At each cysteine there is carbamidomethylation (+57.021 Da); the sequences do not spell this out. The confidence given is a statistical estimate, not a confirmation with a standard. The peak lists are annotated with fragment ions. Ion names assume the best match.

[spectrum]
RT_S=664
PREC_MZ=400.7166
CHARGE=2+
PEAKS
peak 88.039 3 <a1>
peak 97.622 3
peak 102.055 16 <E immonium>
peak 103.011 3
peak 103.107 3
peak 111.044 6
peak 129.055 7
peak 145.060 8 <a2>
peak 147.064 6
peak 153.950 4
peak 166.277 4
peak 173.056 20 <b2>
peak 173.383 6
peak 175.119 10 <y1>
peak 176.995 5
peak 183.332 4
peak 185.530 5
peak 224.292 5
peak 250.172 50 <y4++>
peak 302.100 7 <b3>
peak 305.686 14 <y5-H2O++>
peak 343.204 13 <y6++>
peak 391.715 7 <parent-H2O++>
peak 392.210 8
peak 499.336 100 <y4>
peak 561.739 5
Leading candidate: DGEPVKR - 0.85
Modifications: none
Chemical formula: C33H57N11O12
Theoretical neutral mass: 799.4188 Da
Matched intensity: 77%
Source protein: Thioredoxin (trxA2, A0A0D8FT52)
Protein positions: 84-90
Neutral mass: 799.419 Da

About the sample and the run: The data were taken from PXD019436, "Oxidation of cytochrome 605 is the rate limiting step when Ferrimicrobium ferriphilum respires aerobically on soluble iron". This one is from Ferrimicrobium acidiphilum DSM 19497. Sample details: strain: DSM 19497; material: cells. Enzymatic digestion was performed using trypsin. Acquisition: HCD on Orbitrap Fusion.